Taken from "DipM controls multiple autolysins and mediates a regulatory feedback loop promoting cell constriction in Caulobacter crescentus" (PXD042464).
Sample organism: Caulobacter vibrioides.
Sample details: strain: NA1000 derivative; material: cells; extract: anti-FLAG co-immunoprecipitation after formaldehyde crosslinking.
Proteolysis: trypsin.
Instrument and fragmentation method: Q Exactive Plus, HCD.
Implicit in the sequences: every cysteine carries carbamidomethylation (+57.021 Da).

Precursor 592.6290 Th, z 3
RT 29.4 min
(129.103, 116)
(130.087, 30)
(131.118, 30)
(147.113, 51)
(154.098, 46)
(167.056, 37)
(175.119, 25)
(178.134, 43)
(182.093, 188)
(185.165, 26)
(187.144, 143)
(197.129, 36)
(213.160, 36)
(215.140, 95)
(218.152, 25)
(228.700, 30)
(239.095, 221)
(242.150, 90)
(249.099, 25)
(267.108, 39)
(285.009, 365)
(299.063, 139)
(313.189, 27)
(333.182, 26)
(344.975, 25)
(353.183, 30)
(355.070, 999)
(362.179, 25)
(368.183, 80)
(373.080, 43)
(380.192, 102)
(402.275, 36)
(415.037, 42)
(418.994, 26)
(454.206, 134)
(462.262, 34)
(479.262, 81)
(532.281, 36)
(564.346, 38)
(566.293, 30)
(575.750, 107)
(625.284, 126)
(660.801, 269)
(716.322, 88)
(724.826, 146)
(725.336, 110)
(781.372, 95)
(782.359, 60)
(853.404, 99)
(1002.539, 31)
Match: LTIQAVAGDGDSADRMR
Probability correct: 0.99
Other candidates: none
PTMs: none
Theoretical neutral mass: 1774.8632 Da
Precursor mass error: +1.1 ppm
Assigned peaks:
175.12	y1
462.26	y3
368.18	y6^2+
454.21	y8^2+
575.75	y11^2+
625.28	y12^2+
660.80	y13^2+
724.83	y14^2+
781.37	y15^2+
215.14	b2
716.32	y14-17^2+
197.13	b2-18
187.14	a2
242.15	AVA internal
313.19	IQA internal